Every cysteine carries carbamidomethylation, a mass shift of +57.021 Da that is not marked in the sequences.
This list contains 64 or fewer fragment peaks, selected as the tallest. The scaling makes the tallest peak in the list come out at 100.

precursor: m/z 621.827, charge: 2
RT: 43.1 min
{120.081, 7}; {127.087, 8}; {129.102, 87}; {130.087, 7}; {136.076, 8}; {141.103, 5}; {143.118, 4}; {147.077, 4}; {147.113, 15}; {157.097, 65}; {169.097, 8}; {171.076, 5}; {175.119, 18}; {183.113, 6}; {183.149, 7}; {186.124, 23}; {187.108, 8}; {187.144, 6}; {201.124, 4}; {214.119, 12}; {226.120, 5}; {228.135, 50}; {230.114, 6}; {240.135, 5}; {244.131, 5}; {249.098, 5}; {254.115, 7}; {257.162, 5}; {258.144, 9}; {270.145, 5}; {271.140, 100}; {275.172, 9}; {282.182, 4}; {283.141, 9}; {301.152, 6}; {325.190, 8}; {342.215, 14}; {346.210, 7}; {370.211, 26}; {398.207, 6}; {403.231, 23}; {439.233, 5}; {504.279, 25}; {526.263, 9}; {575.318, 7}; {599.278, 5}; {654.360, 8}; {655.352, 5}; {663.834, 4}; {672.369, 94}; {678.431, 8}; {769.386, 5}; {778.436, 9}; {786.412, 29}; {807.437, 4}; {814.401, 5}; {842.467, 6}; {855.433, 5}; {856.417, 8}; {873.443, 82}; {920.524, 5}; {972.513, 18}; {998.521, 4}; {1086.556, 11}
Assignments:
y1	147.113
y2	275.172
y3	346.210
y4	403.231
y5	504.279
y6	575.318
y7	672.369
y8	786.412
y9	873.443
y10	972.513
y11	1086.556
b1	157.097
b2	271.140
b3	370.211
y1-NH3	130.087
y2-H2O	257.162
y2-NH3	258.144
y7-H2O	654.360
y8-NH3	769.386
y9-H2O	855.433
y9-NH3	856.417
b2-NH3	254.115
b4-H2O	439.233
a1	129.102
a3	342.215
internal PA-CO	141.103
internal PA	169.097
internal NV-CO	186.124
internal VS	187.108
internal NV	214.119
internal ATG	230.114
internal PAT	270.145
internal NPA	283.141
internal NVS	301.152
internal VSNP	398.207
internal PATGAQ	526.263
Ranked matches:
1. [Carbamyl]-LNVSNPATGAQK	0.90
Theoretical neutral mass: 1241.6364 Da
Intensity explained: 78%
Backbone bonds with an ion: 11 of 11
Order taken from the database: none

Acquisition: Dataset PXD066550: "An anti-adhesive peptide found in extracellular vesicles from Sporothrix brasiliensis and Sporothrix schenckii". The material is from Sporothrix sp. Proteins were subjected to digestion with trypsin. MS instrument: Orbitrap Exploris 480 | fragmentation: HCD.